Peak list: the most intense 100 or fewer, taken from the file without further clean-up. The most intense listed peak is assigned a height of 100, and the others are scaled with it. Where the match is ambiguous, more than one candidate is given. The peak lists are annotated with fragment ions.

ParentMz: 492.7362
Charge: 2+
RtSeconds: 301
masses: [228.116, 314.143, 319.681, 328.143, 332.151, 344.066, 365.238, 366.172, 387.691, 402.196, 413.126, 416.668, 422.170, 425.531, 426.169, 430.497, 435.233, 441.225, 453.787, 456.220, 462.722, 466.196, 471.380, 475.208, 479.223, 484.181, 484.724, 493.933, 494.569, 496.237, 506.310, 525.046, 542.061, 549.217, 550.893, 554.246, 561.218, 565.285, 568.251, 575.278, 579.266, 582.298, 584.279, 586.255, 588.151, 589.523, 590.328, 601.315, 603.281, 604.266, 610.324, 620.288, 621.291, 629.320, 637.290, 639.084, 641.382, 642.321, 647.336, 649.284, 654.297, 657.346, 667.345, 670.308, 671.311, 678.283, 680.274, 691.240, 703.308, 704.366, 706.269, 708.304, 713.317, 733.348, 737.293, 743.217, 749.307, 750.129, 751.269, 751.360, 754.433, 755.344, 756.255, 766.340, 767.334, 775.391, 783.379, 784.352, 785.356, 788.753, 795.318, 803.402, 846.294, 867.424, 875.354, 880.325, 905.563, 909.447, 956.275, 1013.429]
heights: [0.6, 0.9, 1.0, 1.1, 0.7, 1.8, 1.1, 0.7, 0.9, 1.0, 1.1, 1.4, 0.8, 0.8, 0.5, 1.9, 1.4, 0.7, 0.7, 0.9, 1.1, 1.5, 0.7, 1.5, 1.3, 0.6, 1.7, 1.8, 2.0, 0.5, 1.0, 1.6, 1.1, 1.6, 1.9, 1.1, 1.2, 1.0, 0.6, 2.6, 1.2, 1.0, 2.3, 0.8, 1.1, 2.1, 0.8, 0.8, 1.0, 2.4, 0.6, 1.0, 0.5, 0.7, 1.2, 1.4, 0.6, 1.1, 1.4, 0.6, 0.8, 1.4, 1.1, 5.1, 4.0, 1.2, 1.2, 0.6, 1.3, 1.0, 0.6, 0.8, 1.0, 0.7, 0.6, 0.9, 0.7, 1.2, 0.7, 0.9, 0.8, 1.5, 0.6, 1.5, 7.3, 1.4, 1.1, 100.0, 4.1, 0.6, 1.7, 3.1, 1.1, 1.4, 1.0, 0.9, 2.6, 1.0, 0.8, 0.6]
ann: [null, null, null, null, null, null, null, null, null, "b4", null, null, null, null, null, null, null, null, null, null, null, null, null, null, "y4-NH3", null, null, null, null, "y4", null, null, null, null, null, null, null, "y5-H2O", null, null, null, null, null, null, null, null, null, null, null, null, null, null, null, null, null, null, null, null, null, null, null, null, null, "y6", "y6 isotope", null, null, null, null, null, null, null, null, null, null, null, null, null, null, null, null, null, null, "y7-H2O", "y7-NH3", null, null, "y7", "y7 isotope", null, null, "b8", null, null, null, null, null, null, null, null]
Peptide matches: {"TVNSSRSAY": "98%"}
Modified residues: none
Theoretical neutral mass: 983.4672 Da
Cleavages seen: 5 of 8
Protein match: Cell cycle checkpoint control protein RAD9A (RAD9A, Q99638)
Position in protein: 40-48
Measured neutral mass: 983.458 Da

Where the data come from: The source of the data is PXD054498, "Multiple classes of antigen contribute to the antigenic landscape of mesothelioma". This sample is of Homo sapiens origin. Sample details: material: pleural effusion cells; clinical group: epithelioid malignant pleural mesothelioma; extract: HLA class I peptides (W6/32 immunoprecipitation). Sample preparation did not include digestion with a protease. Measurements were performed with Bruker Daltonics timsTOF series as the instrument.